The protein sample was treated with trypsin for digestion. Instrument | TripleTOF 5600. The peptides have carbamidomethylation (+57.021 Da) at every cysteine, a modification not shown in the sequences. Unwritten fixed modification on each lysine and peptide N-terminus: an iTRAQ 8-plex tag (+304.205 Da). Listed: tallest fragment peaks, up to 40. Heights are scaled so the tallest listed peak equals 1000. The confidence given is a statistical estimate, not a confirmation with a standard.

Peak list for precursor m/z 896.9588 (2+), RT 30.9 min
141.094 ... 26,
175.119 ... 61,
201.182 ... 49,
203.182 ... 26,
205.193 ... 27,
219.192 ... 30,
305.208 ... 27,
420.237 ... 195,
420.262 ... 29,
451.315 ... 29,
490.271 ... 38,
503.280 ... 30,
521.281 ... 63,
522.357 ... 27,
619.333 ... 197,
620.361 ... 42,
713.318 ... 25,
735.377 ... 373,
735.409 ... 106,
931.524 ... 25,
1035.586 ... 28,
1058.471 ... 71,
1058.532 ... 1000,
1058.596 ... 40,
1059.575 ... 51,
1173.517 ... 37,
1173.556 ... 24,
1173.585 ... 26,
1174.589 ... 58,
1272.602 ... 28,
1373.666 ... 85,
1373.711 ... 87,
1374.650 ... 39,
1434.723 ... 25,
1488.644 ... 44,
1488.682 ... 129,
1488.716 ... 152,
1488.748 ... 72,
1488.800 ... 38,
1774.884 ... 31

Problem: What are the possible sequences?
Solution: DTVDPVQDEMLAR (very strong, 99%)

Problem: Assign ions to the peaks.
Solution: {"y1": 175.119, "y4": 490.271, "y5": 619.333, "y9": 1058.532, "y10": 1173.556, "y11": 1272.602, "y12": 1373.666, "b1": 420.237, "b2": 521.281, "b3": 620.361, "b4": 735.377, "b7": 1059.575, "b8": 1174.589, "b2-H2O": 503.280}

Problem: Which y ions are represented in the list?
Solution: y1, y4, y5, y9, y10, y11 and y12.

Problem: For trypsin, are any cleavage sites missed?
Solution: No.